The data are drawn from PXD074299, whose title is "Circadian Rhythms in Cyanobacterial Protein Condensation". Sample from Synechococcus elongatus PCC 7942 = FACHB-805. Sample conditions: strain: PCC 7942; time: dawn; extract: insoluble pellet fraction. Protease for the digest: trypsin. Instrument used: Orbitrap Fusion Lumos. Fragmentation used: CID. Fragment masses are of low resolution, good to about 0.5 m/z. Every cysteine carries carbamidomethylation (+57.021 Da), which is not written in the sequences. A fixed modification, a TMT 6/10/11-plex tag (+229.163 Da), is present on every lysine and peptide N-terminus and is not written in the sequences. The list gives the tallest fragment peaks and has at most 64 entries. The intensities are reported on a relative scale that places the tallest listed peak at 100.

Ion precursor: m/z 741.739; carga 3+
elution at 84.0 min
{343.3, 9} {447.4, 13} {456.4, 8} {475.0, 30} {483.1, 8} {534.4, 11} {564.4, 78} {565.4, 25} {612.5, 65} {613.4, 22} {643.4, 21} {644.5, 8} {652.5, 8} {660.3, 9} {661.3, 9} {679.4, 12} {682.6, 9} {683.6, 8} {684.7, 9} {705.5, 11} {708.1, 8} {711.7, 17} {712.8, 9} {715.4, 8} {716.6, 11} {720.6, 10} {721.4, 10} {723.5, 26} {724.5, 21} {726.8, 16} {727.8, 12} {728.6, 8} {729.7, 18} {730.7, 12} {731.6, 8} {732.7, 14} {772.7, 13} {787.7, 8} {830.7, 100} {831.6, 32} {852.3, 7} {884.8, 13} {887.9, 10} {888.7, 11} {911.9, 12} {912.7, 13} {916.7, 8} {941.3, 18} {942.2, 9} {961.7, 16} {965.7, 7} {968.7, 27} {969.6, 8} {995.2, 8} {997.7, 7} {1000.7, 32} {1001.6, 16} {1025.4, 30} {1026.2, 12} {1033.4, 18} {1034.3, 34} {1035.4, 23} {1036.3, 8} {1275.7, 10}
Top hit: LITSQLDCDRLDYLLR (0.99)
Modifications: only the fixed ones
Elemental formula: C94[13C]4H164N25[15N]O30S
Bond coverage: 11 of 15
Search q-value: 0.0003
Neutral mass: 2222.195 Da
Labelled peaks: y4 564.4; y5 679.4; y7++ 475.0; y9++ 612.5; y11++ 726.8; y14++ 884.8; y15++ 941.3; b1 343.3; b2 456.4; b7 1000.7; b9 1275.7; b10++ 716.6; b12++ 830.7; b13++ 911.9; b14++ 968.7; b15++ 1025.4; b5 or b11++ 772.7; y4 isotope 565.4; b7 isotope 1001.6